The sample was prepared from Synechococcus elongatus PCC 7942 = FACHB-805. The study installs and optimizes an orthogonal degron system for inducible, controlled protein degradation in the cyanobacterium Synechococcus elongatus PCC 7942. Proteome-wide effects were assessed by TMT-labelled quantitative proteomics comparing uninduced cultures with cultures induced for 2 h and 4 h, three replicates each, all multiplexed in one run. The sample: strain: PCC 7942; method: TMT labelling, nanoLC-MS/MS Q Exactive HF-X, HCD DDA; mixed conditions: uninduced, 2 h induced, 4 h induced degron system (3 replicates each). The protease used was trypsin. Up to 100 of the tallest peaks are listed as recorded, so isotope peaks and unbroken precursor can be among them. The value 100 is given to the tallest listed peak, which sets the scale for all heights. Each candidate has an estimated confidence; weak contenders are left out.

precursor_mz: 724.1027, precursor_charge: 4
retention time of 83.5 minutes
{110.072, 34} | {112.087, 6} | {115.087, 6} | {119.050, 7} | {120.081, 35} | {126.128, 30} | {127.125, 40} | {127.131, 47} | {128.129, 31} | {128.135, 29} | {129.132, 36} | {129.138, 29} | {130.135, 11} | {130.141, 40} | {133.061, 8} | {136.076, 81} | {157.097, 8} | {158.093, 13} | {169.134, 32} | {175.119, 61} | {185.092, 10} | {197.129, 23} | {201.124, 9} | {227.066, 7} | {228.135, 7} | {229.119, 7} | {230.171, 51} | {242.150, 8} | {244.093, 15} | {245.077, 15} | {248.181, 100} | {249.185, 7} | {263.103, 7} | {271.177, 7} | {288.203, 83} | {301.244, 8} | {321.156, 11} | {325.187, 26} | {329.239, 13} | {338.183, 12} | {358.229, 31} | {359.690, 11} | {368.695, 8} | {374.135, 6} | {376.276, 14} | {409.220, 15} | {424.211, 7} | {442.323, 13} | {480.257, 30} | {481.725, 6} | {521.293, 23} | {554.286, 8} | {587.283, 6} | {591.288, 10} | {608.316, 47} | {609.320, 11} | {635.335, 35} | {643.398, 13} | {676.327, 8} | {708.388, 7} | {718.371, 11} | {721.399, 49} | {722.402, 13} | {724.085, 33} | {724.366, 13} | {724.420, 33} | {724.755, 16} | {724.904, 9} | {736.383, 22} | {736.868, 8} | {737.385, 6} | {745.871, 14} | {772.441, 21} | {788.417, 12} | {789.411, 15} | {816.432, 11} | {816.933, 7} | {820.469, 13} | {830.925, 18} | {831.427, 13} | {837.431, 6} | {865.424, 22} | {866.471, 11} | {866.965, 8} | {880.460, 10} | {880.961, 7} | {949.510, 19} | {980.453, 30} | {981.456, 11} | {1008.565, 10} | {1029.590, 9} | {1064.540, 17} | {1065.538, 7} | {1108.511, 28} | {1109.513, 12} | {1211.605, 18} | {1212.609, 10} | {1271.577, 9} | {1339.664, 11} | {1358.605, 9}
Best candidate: [TMT6plex]-QYNTEDQYSPVQFDEVIQAAYR (0.99)
Formula: C126[13C]4H190N31[15N]O43
Calculated mass: 2892.3769 Da
Precursor mass error: +1.7 ppm
Bonds covered: 20 of 21
Protein match: Phycobilisome rod-core linker polypeptide (Synpcc7942_2030, Q31LK9)
Location: 30-51
Assignments:
ion	m/z
imm(R-NH3)	112.087
imm(F)	120.081
reporter ion	126.128
reporter ion	127.125
reporter ion	127.131
reporter ion	128.129
reporter ion	128.135
reporter ion	129.132
reporter ion	129.138
reporter ion	130.135
reporter ion	130.141
imm(Y)	136.076
internal-SP-CO	157.097
y1-NH3	158.093
internal-PV-CO	169.134
y1	175.119
internal-SP	185.092
internal-PV	197.129
internal-EV-CO	201.124
internal-ED-H2O	227.066
internal-VQ	228.135
internal-EV	229.119
intact tag	230.171
internal-IQ	242.150
internal-DQ	244.093
internal-ED	245.077
internal-FD	263.103
y2-NH3	321.156
internal-PVQ	325.187
y2	338.183
b1	358.229
y3	409.220
y4	480.257
b2	521.293
internal-PVQFD	587.283
y5-NH3	591.288
y5	608.316
y5 13C	609.320
b3	635.335
a4	708.388
b4-H2O	718.371
y6	721.399
y6 13C	722.402
b4	736.383
b4 13C	737.385
y7	820.469
a5	837.431
b5	865.424
y8	949.510
b6	980.453
b6 13C	981.456
y9	1064.540
y9 13C	1065.538
b7	1108.511
b7 13C	1109.513
y10	1211.605
y10 13C	1212.609
b8	1271.577
y11	1339.664
b9	1358.605